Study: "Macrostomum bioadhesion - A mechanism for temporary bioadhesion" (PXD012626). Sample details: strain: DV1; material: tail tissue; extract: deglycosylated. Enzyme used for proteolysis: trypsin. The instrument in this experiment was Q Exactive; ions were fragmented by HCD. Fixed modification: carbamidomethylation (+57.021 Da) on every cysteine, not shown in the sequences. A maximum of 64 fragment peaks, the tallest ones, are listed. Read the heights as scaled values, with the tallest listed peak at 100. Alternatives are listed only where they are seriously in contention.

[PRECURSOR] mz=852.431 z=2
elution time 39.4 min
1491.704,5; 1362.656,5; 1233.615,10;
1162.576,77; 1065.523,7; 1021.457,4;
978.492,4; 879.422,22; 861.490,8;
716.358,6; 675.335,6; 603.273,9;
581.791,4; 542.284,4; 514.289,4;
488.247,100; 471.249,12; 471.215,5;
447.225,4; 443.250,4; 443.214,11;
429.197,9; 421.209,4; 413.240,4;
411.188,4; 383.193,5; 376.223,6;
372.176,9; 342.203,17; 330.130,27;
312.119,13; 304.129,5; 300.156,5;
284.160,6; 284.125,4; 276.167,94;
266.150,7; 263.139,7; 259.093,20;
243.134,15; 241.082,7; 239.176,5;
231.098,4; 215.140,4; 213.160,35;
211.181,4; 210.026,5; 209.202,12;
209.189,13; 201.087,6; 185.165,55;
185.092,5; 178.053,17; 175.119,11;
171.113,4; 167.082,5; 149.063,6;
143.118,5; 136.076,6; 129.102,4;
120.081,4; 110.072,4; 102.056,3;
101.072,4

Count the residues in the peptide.
15 residues in total.

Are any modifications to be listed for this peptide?
No, none.

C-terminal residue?
Residue: arginine (R).

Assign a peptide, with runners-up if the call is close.
1) VIEEAPSVYIDPDTR (99%)

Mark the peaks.
175.119 y1+, 276.167 y2+, 488.247 y4+, 603.273 y5+, 716.358 y6+, 879.422 y7+, 978.492 y8+, 1065.523 y9+, 1162.576 y10+, 581.791 y10++, 1233.615 y11+, 1362.656 y12+, 1491.704 y13+, 213.160 b2+, 342.203 b3+, 471.249 b4+, 542.284 b5+, 185.165 a2+, 443.250 a4+, 514.289 a5+, 167.082 PS-H2O internal, 185.092 PS internal, 201.087 EA internal, 215.140 IE-CO internal, 231.098 EE-CO internal, 241.082 EE-H2O internal, 243.134 IE internal, 259.093 EE internal, 263.139 VY internal, 266.150 PSV-H2O internal, 284.160 PSV internal, 312.119 EEA-H2O internal, 330.130 EEA internal, 372.176 IEE internal, 376.223 VYI internal, 443.214 IEEA internal, 447.225 PSVY internal, 675.335 PSVYID internal, 102.056 immonium E, 136.076 immonium Y